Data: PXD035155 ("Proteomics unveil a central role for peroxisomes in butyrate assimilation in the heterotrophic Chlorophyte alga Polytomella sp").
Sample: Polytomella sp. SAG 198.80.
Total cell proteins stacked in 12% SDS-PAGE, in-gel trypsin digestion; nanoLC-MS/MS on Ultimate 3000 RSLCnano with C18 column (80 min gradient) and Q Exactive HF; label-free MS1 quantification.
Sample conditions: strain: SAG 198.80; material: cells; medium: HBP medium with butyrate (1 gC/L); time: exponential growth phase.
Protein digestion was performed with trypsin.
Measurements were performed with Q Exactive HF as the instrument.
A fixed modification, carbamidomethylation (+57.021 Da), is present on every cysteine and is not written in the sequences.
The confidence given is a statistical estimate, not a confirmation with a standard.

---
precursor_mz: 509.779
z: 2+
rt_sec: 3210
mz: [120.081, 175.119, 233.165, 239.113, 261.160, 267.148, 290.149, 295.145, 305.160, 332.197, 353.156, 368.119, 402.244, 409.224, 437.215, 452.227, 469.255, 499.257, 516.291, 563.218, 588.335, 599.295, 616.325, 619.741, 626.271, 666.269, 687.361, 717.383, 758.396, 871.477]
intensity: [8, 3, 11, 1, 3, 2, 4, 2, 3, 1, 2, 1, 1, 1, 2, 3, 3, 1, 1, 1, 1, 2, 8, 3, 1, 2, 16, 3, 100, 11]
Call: FIAAFFFR
Probability correct: 99%
Modified residues: none
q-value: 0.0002
Identified fragments: imm F = 120.081; y1+ = 175.119; a2+ = 233.165; b2+ = 261.160; int FF-CO = 267.148; int AAF = 290.149; int FF = 295.145; y2-NH3+ = 305.160; b3+ = 332.197; int AAFF = 437.215; y3-NH3+ = 452.227; y3+ = 469.255; y4-NH3+ = 599.295; y4+ = 616.325; y5+ = 687.361; y6+ = 758.396; y7+ = 871.477